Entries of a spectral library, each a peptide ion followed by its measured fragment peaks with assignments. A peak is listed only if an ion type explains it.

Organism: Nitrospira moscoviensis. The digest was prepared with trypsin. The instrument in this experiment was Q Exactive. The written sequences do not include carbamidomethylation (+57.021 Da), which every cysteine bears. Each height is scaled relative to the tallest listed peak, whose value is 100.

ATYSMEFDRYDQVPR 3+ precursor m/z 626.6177
136.075 100 immonium Y
145.096 22 a2
155.080 9 b2-H2O
173.091 22 b2
175.118 22 y1
255.144 18 y2-NH3
272.168 22 y2
467.247 21 y7++
499.298 35 y4
598.292 12 y9++
662.806 9 y10++
663.312 13 y10++ iso1
728.339 25 y11++
771.852 52 y12++
777.378 10 y6
853.383 41 y13++
Probability: 0.99

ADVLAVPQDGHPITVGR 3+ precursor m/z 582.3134
175.118 30 y1
187.070 11 b2
232.139 12 y2
258.143 10 a3
284.196 11 VLA internal
286.138 38 b3
341.144 12 PQD internal
432.254 12 y4
470.255 8 b5
531.769 7 y10-NH3++
535.224 21 PQDGH internal
588.806 100 y11++
638.333 10 y12++
642.388 71 y6
779.442 8 y7
836.471 18 y8
951.494 22 y9
1176.604 16 y11
Probability: 0.99

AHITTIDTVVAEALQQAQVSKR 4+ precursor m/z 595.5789
175.118 92 y1
209.102 58 b2
270.181 22 VVA internal
272.121 56 AEA internal
300.156 28 VAE internal
322.188 36 b3
390.247 40 y3
620.346 44 y11-H2O++
637.364 44 b6
664.865 82 y12++
688.404 100 y6
714.393 41 y13++
752.387 54 b7
816.467 76 y7
835.429 57 b8-H2O
853.450 39 b8
934.483 30 b9-H2O
944.516 65 y8
1057.610 43 y9
1310.733 28 y12-H2O
Probability: 0.99